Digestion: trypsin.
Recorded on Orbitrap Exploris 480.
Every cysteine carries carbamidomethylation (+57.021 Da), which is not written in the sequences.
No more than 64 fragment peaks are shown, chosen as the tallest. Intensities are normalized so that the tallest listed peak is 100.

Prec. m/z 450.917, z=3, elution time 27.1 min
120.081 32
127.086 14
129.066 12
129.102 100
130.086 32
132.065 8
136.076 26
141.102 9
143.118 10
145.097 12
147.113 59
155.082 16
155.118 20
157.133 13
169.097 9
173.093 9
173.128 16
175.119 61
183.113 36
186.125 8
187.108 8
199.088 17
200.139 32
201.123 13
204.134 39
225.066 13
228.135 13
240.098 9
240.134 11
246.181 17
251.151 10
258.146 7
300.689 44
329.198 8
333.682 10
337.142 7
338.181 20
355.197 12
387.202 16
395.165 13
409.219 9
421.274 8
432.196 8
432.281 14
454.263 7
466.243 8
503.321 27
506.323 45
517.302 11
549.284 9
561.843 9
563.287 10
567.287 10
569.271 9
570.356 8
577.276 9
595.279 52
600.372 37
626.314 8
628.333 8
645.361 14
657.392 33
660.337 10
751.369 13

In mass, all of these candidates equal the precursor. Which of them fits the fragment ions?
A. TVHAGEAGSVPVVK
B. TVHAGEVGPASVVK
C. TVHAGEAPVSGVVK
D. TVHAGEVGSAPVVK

B

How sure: 99%
Fragment matches: 129.102 = y1-18; 130.086 = y1-17; 147.113 = y1; 173.128 = y3^2+; 183.113 = b2-18; 201.123 = b2; 240.134 = ASV-18 internal; 246.181 = y2; 258.146 = ASV internal; 300.689 = y6^2+; 329.198 = y7^2+; 338.181 = b3; 355.197 = PASV internal; 395.165 = HAGE internal; 409.219 = b4; 432.281 = y4; 454.263 = PASVV internal; 466.243 = b5; 503.321 = y5; 567.287 = a6; 577.276 = b6-18; 595.279 = b6; 600.372 = y6; 657.392 = y7; 751.369 = b8